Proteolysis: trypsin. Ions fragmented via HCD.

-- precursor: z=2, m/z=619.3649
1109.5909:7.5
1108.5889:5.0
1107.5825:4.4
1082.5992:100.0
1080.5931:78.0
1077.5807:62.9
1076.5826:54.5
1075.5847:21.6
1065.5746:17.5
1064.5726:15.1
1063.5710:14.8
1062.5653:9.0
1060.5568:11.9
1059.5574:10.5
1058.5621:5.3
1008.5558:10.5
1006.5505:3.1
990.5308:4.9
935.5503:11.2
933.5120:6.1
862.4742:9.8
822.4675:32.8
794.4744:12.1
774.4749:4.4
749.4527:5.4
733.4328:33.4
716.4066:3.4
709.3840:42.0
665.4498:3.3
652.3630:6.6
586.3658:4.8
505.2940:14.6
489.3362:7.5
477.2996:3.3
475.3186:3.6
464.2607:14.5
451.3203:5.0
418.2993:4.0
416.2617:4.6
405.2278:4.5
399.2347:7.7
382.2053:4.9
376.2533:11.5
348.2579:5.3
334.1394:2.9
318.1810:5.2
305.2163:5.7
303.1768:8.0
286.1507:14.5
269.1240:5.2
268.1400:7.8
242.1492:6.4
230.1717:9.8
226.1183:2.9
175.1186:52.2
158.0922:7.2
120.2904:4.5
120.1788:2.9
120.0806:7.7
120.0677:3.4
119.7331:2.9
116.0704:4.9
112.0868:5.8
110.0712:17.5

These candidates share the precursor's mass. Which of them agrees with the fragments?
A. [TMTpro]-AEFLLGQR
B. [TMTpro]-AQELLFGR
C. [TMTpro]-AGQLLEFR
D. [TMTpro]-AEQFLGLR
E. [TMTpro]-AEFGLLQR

E ([TMTpro]-AEFGLLQR). Matched fragment ions of the b and y series: 9 for A, 3 for B, 3 for C, 5 for D and 12 for E.

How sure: 0.99
Fragment matches:
mz,ion
175.1186,y1
709.3840,b4
733.4328,y6
822.4675,b5
505.2940,b2
286.1507,y2-NH3
794.4744,a5
376.2533,b1
935.5503,b6
862.4742,y7
303.1768,y2
120.0806,imm(F)
399.2347,y3-NH3
158.0922,y1-NH3
652.3630,b3
112.0868,imm(R-NH3)
305.2163,whole tag
348.2579,a1
318.1810,int. FGL
586.3658,y5
416.2617,y3
716.4066,y6-NH3
477.2996,a2
334.1394,int. EFG